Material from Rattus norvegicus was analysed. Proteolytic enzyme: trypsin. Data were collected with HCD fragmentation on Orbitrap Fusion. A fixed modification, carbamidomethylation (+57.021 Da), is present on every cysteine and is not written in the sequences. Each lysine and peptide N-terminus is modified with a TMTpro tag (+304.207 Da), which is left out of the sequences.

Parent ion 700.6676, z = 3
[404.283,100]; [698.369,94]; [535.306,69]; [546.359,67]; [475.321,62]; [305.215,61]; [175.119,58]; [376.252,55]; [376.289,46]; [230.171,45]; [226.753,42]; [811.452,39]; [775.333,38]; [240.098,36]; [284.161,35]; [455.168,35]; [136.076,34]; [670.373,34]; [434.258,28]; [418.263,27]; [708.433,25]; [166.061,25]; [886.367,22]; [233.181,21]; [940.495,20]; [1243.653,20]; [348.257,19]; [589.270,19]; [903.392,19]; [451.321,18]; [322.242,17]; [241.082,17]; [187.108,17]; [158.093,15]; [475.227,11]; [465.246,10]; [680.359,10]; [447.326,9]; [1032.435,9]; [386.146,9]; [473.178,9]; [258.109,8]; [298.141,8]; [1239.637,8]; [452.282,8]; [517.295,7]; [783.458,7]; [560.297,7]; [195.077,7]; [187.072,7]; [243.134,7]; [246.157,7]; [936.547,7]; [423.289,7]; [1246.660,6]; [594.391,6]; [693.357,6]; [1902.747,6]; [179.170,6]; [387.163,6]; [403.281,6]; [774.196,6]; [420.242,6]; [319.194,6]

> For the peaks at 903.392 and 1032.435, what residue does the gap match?
A difference of 129.043 is observed; it matches glutamate (E), residue mass 129.043.

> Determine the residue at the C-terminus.
Residue: arginine (R).

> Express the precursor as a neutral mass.
(m/z − 1.00728) × 3 = 2098.981 Da.

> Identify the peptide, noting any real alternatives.
  ETYIEQEQGENANDR	0.99

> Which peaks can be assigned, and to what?
136.076 [imm(Y)], 158.093 [y1-NH3], 175.119 [y1], 305.215 [intact tag], 387.163 [y3-NH3], 434.258 [b1], 475.227 [y4], 517.295 [b2-H2O], 535.306 [b2], 589.270 [y5], 670.373 [a3], 680.359 [b3-H2O], 698.369 [b3], 775.333 [y7], 783.458 [a4], 811.452 [b4], 886.367 [y8-NH3], 903.392 [y8], 940.495 [b5], 1032.435 [y9]

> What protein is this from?
DIS3 homolog, exosome endoribonuclease and 3'-5' exoribonuclease (Dis3, F7EPZ4), residues 199 to 213.